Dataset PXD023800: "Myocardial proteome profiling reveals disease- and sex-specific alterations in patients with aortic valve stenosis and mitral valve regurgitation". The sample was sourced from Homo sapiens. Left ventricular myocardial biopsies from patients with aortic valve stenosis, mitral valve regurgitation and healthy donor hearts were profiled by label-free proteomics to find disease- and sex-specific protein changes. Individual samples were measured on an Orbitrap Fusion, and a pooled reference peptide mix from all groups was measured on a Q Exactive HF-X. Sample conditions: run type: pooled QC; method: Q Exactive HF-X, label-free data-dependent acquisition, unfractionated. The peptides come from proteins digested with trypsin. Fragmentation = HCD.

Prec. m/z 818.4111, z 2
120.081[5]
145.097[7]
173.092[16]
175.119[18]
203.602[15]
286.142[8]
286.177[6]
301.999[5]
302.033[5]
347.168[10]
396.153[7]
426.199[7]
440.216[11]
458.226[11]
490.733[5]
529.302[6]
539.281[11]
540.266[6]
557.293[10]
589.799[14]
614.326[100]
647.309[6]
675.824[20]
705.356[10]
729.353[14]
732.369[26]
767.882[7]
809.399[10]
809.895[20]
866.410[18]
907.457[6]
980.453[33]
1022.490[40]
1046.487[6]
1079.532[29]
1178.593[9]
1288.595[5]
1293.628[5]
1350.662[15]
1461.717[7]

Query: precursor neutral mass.
By the relation M = (m/z − 1.00728) × 2, M is 1634.808 Da.

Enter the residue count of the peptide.
It has 16 residues.

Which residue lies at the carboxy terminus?
R, that is, arginine.

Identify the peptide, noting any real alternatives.
TAIGDVVNHDPAVGDR, very strong, 99%

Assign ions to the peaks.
{"a2": 145.097, "b2": 173.092, "y1": 175.119, "internal IGD": 286.142, "b3": 286.177, "y3": 347.168, "b5-H2O": 440.216, "b5": 458.226, "y9(2+)": 490.733, "a6": 529.302, "b6-H2O": 539.281, "y10(2+)": 540.266, "b6": 557.293, "y11(2+)": 589.799, "y6": 614.326, "y12(2+)": 647.309, "y13(2+)": 675.824, "y7": 729.353, "y14(2+)": 732.369, "y15(2+)": 767.882, "parent-H2O(2+)": 809.399, "parent-NH3(2+)": 809.895, "y8": 866.410, "b9": 907.457, "y9": 980.453, "b10": 1022.490, "y10": 1079.532, "y11": 1178.593, "y12": 1293.628}

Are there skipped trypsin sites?
None.